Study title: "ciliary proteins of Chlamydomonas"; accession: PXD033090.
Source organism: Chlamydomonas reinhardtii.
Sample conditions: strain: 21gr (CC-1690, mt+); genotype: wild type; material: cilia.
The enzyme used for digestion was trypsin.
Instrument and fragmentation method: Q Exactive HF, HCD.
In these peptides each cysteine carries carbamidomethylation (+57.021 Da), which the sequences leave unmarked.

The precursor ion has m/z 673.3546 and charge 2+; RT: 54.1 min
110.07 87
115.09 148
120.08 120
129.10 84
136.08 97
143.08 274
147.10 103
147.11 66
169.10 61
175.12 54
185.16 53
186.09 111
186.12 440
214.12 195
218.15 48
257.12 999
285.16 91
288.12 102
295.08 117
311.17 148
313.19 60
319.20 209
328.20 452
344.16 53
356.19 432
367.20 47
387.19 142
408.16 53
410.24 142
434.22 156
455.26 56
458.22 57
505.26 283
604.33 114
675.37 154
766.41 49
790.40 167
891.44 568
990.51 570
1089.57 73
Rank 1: AANVVTDAVADTAK - very high
Mods: none | Formula: C56H96N16O22 | Precursor mass error: +4.6 ppm | Share of listed intensity explained: 83% | Backbone bonds with an ion: 12 of 13 | From protein: Uncharacterized protein (CHLRE_14g632350v5, A0A2K3CYS9) | Protein's organism: Chlamydomonas reinhardtii | Order not fixed by the main ion series: none
What each peak is:
a2	115.09
y1-H2O	129.10
b2	143.08
y1	147.11
AN internal	186.09
NV-CO internal	186.12
NV internal	214.12
y2	218.15
b3	257.12
ANV internal	285.16
TDA internal	288.12
NVV internal	313.19
y3	319.20
a4	328.20
b4	356.19
y8-NH3²⁺	387.19
y4	434.22
b5	455.26
y5	505.26
y6	604.33
y7	675.37
y8	790.40
y9	891.44
y10	990.51
y11	1089.57